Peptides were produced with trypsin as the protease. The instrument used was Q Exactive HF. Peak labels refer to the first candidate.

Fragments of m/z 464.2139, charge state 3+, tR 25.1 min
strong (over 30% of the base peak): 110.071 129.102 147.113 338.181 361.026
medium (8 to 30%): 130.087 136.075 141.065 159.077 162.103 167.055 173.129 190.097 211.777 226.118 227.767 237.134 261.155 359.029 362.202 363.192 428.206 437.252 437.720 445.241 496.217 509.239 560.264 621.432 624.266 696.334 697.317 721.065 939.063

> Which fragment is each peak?
147.113 y1; 261.155 y2; 362.202 y3; 509.239 y4; 624.266 y5; 338.181 b3; 437.252 b4; 696.334 b7; 129.102 y1-18; 130.087 y1-17; 445.241 y4-64; 560.264 y5-64; 173.129 a2; 237.134 int HV; 110.071 immonium H

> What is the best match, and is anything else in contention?
SLHVGSDADM(ox)TNK 0.99

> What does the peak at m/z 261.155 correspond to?
m/z 261.155 is labelled y2, which refers to the last 2 residues (NK), charge 1+.

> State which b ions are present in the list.
b3, b4 and b7.

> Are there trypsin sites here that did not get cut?
There are none.

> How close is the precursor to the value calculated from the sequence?
Using the theoretical m/z of 464.2138, one obtains an error of +0.3 ppm.